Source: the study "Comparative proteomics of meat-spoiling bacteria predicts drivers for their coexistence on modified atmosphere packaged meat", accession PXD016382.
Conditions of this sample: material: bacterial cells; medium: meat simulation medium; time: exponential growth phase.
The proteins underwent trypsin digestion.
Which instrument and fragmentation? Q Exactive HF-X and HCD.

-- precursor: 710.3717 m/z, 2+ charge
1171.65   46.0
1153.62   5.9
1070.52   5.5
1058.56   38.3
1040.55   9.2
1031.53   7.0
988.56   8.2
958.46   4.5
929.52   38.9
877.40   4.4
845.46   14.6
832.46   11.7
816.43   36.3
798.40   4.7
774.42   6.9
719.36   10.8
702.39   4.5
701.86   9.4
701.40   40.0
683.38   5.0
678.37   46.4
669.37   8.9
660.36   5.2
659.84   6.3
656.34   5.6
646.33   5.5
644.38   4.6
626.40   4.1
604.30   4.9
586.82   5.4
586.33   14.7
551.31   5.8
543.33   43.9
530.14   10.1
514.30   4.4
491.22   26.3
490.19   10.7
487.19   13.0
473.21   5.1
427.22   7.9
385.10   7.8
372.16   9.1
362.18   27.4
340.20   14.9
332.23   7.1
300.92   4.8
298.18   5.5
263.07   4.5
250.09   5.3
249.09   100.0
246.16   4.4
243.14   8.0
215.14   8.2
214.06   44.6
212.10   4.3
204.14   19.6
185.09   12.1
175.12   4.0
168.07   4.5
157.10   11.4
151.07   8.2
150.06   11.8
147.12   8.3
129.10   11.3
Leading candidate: TM(ox)IELDGTPNKGK
Confidence: almost certain
Share of listed intensity explained: 67%
Cleavages seen: 10 of 12
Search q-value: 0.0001
Peak assignments:
| m/z | ion |
|---|---|
| 147.12 | y1 |
| 204.14 | y2 |
| 332.23 | y3 |
| 543.33 | y5 |
| 644.38 | y6 |
| 701.40 | y7 |
| 816.43 | y8 |
| 929.52 | y9 |
| 1058.56 | y10 |
| 1171.65 | y11 |
| 586.33 | y11^2+ |
| 249.09 | b2 |
| 362.18 | b3 |
| 491.22 | b4 |
| 604.30 | b5 |
| 877.40 | b8 |
| 129.10 | y1-H2O |
| 1040.55 | y10-H2O |
| 185.09 | b2-CH4SO |
| 298.18 | b3-CH4SO |
| 427.22 | b4-CH4SO |
| 678.37 | precursor-CH4SO^2+ |
| 701.86 | precursor-NH3^2+ |
| 212.10 | internal-PN |
| 215.14 | internal-IE-CO |
| 243.14 | internal-IE |
| 340.20 | internal-PNK |